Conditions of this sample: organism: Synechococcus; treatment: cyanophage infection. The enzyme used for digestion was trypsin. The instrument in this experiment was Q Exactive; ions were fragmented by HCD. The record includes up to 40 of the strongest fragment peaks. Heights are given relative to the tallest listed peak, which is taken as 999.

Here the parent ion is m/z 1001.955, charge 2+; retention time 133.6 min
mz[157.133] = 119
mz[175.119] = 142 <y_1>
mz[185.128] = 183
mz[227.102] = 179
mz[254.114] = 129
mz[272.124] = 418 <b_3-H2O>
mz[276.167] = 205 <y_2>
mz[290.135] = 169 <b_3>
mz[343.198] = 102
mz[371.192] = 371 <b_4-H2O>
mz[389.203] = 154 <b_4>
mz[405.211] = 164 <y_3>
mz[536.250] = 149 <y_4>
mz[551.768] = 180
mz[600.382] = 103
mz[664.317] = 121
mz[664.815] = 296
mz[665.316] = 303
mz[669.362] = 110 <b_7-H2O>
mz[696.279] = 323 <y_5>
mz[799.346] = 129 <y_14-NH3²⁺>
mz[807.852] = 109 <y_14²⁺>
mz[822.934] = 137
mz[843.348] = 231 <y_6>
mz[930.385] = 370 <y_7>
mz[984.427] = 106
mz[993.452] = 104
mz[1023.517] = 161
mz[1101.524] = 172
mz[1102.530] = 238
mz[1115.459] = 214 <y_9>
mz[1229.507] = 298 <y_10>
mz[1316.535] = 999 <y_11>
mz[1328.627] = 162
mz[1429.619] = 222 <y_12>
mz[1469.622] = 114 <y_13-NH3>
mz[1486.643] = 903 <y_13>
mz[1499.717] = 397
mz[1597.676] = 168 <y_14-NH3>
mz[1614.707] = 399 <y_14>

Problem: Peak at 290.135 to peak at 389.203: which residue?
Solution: Observed 99.068, residue mass 99.068, matched to valine (V).

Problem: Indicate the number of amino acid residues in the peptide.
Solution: Residues: 18.

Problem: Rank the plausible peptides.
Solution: TSTVQGLSNNASFC(+57.02)METR (0.99)

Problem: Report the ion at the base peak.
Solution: Identity of m/z 1316.535: y_11 - the last 11 residues (SNNASFCMETR), charge 1+.

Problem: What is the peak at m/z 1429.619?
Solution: What appears at m/z 1429.619 is y_12, namely the last 12 residues (LSNNASFCMETR), charge 1+.

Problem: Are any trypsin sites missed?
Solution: Zero missed sites.

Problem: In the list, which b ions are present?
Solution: b3 and b4.